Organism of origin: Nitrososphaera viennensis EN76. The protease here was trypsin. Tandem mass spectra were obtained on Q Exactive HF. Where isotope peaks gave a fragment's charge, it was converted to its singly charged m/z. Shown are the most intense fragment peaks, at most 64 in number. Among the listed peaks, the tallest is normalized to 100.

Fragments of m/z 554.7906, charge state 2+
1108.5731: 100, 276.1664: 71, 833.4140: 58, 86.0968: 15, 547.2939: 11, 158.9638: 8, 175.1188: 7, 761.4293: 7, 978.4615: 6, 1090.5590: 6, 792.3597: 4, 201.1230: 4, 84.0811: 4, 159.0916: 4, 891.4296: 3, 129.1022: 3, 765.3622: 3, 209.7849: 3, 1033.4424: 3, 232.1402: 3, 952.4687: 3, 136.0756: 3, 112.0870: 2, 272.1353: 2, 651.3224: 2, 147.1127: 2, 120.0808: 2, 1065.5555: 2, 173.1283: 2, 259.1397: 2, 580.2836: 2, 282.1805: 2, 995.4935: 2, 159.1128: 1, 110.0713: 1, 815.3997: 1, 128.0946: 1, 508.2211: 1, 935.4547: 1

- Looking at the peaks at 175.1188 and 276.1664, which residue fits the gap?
  With a residue mass of 101.0477, threonine (T) matches the gap of 101.0476.

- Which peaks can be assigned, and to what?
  {"86.10": "L/I immonium", "112.09": "R-NH3 immonium", "120.08": "F immonium", "173.13": "a2", "175.12": "y1", "201.12": "b2", "259.14": "y2-NH3", "272.14": "internal DR", "276.17": "y2", "282.18": "b3-H2O", "547.29": "y4", "792.36": "y6-NH3", "815.40": "b7-H2O", "833.41": "b7", "891.43": "y7-NH3", "978.46": "y8-NH3", "995.49": "y8", "1108.57": "p"}

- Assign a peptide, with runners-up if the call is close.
  ISVFDRDTR (99%)